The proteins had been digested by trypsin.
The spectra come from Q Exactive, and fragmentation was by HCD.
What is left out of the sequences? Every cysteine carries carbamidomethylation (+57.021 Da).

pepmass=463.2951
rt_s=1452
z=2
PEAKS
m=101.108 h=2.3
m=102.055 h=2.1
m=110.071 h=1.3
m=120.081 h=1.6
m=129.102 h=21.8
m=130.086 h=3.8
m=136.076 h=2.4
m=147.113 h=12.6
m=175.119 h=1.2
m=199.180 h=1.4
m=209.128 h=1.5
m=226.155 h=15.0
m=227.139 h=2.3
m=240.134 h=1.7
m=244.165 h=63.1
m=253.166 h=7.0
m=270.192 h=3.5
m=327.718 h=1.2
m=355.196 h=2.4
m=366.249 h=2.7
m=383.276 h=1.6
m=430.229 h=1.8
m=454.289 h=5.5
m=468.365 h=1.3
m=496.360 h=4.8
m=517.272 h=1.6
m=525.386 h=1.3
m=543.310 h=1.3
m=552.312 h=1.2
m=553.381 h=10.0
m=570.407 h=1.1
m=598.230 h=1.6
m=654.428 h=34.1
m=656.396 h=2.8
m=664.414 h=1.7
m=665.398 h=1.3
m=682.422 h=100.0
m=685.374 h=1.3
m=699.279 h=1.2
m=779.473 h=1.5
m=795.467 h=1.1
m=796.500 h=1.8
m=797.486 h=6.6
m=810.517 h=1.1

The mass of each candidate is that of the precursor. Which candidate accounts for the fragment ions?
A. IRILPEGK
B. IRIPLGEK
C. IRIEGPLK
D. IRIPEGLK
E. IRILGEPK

E
Match counts for b and y ions: 8 for A, 6 for B, 6 for C, 6 for D and 11 for E.

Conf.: 99%
Fragment ions: 101.108: imm. K; 102.055: imm. E; 129.102: y(1)-H2O; 130.086: y(1)-NH3; 147.113: y(1); 226.155: y(2)-H2O; 227.139: y(2)-NH3; 244.165: y(2); 253.166: b(2)-NH3; 270.192: b(2); 355.196: y(3)-H2O; 366.249: b(3)-NH3; 383.276: b(3); 430.229: y(4); 454.289: precursor-H2O++; 468.365: a(4); 496.360: b(4); 525.386: a(5); 543.310: y(5); 553.381: b(5); 654.428: a(6); 656.396: y(6); 664.414: b(6)-H2O; 665.398: b(6)-NH3; 682.422: b(6); 779.473: b(7); 795.467: y(7)-NH3